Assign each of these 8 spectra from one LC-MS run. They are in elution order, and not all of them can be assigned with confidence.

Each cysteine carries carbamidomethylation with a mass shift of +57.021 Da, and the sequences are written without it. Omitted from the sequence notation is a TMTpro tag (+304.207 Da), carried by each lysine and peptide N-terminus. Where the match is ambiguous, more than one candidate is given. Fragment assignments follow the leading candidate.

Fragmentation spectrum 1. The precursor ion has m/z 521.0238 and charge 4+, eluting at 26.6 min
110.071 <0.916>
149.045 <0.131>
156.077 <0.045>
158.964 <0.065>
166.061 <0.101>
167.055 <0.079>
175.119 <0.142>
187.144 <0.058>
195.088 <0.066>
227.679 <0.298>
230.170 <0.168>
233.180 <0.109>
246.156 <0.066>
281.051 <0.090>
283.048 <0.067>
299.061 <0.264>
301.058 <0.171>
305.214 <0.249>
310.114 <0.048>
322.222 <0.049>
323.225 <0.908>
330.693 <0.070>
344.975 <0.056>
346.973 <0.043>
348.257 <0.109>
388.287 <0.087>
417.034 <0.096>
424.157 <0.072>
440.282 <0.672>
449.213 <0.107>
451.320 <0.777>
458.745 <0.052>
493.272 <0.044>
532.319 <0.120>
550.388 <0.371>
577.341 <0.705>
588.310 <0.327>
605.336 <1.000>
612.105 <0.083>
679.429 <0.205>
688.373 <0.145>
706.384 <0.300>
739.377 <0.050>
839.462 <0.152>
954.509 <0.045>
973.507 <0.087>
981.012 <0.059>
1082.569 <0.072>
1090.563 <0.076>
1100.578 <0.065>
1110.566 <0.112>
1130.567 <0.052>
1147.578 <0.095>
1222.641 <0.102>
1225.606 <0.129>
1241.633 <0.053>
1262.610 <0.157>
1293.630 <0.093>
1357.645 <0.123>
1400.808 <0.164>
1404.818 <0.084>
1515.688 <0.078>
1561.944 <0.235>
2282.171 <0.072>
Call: not identified

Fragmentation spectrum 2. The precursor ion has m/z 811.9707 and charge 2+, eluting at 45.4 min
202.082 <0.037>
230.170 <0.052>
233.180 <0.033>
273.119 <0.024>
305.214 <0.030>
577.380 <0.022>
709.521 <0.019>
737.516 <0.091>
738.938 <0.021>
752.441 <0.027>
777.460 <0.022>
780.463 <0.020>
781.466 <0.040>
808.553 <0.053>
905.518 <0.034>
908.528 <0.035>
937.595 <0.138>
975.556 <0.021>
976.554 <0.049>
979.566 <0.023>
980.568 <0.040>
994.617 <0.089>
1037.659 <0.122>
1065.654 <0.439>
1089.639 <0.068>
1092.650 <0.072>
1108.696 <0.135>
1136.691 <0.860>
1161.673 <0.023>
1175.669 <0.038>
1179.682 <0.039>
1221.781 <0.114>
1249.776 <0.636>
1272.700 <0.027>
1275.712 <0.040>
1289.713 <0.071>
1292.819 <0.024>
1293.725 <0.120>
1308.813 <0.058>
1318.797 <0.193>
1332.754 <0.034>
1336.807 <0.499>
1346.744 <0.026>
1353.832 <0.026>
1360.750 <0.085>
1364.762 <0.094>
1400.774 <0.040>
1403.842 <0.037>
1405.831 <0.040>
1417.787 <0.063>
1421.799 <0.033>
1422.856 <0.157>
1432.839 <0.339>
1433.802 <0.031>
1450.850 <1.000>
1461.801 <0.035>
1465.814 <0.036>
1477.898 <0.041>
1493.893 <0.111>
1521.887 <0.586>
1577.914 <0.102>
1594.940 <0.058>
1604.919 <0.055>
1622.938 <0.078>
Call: unknown

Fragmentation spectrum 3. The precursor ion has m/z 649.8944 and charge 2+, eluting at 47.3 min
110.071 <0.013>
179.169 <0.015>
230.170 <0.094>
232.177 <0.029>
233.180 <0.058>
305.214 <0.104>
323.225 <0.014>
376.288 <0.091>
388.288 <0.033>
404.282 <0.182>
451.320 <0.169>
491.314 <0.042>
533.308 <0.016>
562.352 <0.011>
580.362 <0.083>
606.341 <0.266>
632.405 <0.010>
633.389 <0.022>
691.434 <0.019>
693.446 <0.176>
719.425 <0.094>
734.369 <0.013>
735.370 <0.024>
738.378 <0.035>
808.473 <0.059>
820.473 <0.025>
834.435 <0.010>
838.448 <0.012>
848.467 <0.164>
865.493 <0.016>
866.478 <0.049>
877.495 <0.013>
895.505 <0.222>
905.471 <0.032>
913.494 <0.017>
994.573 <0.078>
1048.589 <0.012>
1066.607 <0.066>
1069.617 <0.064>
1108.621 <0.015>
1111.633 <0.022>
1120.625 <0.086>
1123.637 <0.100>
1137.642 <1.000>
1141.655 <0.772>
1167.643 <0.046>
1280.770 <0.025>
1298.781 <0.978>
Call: not identified

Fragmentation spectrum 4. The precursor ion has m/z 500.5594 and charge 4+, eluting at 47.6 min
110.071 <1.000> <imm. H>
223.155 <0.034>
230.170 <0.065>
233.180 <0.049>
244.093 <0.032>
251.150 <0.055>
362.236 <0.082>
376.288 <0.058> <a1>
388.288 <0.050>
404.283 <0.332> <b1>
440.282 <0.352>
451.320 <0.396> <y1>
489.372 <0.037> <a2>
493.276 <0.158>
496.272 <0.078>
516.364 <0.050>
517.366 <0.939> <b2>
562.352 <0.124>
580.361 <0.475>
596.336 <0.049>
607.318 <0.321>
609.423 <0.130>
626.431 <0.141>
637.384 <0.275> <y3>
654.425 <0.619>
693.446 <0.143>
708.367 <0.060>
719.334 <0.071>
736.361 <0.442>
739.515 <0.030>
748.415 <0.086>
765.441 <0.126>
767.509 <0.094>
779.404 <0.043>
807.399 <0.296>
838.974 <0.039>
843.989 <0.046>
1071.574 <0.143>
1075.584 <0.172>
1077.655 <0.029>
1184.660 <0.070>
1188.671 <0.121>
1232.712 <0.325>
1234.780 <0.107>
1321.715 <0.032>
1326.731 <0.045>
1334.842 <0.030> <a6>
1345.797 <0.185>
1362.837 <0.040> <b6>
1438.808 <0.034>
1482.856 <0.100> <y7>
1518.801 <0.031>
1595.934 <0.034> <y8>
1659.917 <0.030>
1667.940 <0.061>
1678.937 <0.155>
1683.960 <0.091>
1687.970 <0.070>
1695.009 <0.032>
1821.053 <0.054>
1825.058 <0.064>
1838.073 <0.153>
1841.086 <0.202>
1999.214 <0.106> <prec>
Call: VLEHKFEGK (very low); VLEHKFGEK (very low)

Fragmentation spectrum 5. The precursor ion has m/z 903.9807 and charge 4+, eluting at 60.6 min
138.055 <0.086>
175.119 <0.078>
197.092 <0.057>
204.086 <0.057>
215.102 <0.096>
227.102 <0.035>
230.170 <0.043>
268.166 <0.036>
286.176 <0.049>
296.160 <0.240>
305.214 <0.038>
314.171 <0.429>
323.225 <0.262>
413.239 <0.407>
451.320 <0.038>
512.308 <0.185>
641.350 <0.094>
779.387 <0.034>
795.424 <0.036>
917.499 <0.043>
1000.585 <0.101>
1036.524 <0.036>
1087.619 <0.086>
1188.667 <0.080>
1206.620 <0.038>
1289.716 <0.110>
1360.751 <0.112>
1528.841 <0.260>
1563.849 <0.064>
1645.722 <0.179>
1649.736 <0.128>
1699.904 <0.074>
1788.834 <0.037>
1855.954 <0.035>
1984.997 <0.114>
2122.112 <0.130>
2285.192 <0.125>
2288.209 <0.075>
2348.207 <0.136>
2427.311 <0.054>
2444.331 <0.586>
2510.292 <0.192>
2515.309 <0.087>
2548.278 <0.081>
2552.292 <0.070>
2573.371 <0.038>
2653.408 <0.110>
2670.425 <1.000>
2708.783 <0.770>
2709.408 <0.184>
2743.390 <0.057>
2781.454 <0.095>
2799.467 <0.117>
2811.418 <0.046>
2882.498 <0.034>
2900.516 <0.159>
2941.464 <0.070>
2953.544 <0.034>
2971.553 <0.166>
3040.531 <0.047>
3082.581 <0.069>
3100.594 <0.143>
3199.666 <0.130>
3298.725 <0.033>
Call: unassigned

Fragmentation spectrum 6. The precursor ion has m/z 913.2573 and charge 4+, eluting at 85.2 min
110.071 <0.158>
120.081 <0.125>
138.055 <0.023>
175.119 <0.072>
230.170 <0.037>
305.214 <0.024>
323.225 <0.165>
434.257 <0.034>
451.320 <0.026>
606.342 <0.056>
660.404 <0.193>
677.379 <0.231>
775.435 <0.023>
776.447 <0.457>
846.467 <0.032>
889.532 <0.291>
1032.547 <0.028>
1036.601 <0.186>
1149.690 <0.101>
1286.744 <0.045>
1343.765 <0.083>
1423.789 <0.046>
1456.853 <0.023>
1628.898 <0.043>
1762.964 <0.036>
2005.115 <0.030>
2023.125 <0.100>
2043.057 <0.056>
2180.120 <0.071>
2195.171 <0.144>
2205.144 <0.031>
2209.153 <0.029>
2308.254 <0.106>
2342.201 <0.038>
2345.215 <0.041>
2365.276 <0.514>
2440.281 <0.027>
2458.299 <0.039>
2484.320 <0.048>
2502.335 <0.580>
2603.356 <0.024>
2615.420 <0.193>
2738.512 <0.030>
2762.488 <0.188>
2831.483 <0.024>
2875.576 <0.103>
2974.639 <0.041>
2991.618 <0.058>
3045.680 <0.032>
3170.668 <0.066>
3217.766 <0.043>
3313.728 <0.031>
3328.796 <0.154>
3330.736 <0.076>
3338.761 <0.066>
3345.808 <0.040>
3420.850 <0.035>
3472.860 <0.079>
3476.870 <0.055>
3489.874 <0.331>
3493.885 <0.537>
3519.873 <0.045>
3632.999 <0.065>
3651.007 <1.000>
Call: unidentified

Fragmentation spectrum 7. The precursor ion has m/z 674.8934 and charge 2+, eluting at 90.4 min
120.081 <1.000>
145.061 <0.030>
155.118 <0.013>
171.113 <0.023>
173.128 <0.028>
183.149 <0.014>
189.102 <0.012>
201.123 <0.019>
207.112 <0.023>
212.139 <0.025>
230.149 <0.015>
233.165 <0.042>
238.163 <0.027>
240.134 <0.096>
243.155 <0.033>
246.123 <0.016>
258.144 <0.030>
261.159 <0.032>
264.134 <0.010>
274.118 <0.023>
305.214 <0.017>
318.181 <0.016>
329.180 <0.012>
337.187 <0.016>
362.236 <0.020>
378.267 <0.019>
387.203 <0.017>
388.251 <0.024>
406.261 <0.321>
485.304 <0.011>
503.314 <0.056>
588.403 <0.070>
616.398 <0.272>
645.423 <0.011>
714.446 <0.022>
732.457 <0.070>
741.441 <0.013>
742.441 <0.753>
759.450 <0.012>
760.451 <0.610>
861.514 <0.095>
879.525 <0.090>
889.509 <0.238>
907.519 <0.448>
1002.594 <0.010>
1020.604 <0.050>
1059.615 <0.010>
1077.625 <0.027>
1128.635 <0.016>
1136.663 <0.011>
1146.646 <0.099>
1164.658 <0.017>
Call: none found

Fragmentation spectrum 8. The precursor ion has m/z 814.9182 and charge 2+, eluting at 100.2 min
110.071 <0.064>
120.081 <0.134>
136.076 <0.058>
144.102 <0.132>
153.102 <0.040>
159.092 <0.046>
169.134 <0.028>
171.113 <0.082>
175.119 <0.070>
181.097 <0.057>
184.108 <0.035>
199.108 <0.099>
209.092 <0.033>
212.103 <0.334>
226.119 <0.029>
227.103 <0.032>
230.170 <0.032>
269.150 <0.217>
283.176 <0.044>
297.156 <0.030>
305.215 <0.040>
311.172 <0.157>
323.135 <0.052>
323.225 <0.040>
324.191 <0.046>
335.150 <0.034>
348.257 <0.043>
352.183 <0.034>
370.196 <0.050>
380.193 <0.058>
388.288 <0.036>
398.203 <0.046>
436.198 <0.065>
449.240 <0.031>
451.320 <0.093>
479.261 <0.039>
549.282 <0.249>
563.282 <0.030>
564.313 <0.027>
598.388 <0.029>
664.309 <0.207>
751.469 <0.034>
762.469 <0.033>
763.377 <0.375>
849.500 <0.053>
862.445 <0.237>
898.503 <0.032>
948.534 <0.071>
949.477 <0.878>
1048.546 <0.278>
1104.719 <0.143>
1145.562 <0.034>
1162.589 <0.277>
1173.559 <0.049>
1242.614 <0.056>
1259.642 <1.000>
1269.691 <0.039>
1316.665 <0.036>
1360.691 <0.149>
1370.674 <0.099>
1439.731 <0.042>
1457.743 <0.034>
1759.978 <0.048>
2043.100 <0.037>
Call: none found

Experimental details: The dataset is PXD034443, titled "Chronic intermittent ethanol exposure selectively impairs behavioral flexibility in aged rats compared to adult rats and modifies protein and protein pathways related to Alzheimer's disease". The sample was obtained from Rattus norvegicus. The sample: material: hippocampus; time: aged (70 weeks old at start); tmt mix: ethanol gavage and water gavage rats; fraction: 24. For digestion, trypsin was used. Tandem mass spectra were obtained on Q Exactive HF.